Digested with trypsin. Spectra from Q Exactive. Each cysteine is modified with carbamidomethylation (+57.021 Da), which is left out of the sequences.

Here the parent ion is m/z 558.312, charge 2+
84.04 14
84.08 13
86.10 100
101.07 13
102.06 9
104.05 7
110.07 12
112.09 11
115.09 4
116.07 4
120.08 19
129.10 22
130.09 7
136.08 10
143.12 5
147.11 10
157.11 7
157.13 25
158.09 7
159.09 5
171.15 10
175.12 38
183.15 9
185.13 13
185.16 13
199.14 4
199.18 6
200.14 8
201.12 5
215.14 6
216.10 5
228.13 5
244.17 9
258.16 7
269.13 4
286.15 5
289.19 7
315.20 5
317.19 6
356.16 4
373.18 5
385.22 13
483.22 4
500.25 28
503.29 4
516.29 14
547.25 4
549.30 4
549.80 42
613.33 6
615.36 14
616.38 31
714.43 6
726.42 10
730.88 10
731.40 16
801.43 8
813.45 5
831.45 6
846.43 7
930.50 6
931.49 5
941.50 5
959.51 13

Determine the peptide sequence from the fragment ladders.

From precursor m/z 558.312 and charge 2+, the neutral mass comes to 1114.609 Da.

Take water plus a proton (19.018) as the start and read the y series from the C-terminus:
y1 175.12: +156.10 = R
y 503.29: +328.17 = a gap, left open
y 616.38: +113.09 = L/I
y 731.40: +115.02 = D
y 846.43: +115.03 = D
y 959.51: +113.08 = L/I
Last y ion to whole peptide (MH+): 156.11 = R

b-ion ladder, read starting at the N-terminus, from a single proton (1.007):
b 385.22: +384.21 = a gap, left open
b 500.25: +115.03 = D
b 613.33: +113.08 = L/I
b 726.42: +113.09 = L/I
b 813.45: +87.03 = S
b 941.50: +128.05 = Q
End of the b ladder to MH+ - H2O: 156.11 = R

Peptide match RLDDILSQR; calc. mass 1114.609 Da. These steps cannot tell L from I.

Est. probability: 0.99
Labelled peaks:
ion	m/z
immonium Q-NH3	84.04
immonium L/I	86.10
immonium Q	101.07
immonium R-NH3	112.09
y1-H2O	157.11
y1-NH3	158.09
y1	175.12
int LS	201.12
int SQ	216.10
y2-NH3	286.15
y3-NH3	373.18
b3	385.22
b4-NH3	483.22
b4	500.25
y4	503.29
parent-H2O²⁺	549.30
parent-NH3²⁺	549.80
b5	613.33
y5	616.38
b6	726.42
y6	731.40
b7	813.45
y7	846.43
b8	941.50
y8	959.51